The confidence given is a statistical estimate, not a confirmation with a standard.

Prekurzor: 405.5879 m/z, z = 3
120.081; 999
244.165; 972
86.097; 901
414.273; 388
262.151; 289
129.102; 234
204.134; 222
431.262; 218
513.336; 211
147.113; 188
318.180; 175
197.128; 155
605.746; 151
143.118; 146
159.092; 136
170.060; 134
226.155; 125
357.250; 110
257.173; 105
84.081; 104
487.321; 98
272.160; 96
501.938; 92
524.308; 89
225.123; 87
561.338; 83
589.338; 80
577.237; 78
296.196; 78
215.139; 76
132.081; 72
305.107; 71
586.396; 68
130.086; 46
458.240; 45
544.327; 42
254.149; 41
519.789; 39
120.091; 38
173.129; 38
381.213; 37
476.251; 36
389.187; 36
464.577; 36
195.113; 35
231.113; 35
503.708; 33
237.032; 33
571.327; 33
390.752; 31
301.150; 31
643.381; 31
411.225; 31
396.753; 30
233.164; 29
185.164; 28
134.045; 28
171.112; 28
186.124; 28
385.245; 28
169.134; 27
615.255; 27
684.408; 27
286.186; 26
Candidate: LTGIFGLVGIPK (secure, 99%)
Calculated monoisotopic mass: 1213.7434 Da
Precursor error: -1.3 ppm
Matched intensity: 69%
Backbone bonds with an ion: 9 of 11
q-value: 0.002
Taxon: Psylliodes chrysocephalus
Neutral mass: 1213.742 Da
Order not fixed by the main ion series: L1-T2, F5-G6
Fragment ions: 147.113 is y1 | 244.165 is y2 | 357.250 is y3 | 414.273 is y4 | 513.336 is y5 | 257.173 is y5++ | 215.139 is b2 | 272.160 is b3 | 385.245 is b4 | 589.338 is b6 | 129.102 is y1-H2O | 130.086 is y1-NH3 | 226.155 is y2-H2O | 197.128 is b2-H2O | 254.149 is b3-H2O | 571.327 is b6-H2O | 684.408 is b7-H2O | 561.338 is a6 | 143.118 is int(GI-CO) | 171.112 is int(GI) | 318.180 is int(GIF) | 431.262 is int(IFGL) | 84.081 is immonium K-NH3 | 86.097 is immonium L/I | 120.081 is immonium F

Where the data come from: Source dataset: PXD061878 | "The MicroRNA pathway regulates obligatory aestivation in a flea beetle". Sample organism: Psylliodes chrysocephalus. Sample conditions: material: whole body, adult females (pool of 4). The digest was prepared with trypsin. Spectra were acquired by HCD fragmentation; the instrument was Q Exactive.